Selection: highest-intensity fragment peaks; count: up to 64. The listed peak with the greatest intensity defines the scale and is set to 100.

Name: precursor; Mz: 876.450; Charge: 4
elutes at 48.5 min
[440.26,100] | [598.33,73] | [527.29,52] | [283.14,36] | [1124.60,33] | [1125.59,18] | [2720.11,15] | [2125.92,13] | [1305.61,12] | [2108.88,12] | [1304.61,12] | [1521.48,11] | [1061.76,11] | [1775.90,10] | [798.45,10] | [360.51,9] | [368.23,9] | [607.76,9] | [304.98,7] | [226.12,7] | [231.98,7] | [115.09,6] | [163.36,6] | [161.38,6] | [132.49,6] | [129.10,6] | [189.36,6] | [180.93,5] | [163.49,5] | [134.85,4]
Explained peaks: 440.26 -> y4; 598.33 -> y6; 527.29 -> y5; 283.14 -> int PQG; 1124.60 -> y11; 1305.61 -> b13 isotope; 1304.61 -> b13; 798.45 -> y8; 226.12 -> b3-H2O
Candidate: VSGEEELHTGPPAPQGPLSVPQGLPTQSLASPPAR isolated at M+1
Probability correct: 25%
Other candidates: VSGEEELHTGPPAPQ(+0.98)GPLSVPQGLPTQSLASPPAR 15%; VSGEEELHTGPPAPQGPLSVPQ(+0.98)GLPTQSLASPPAR 15%; VSGEEELHTGPPAPQGPLSVPQGLPTQ(+0.98)SLASPPAR 10%

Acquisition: The sample is from Homo sapiens. For digestion, trypsin was used. Ions fragmented via HCD.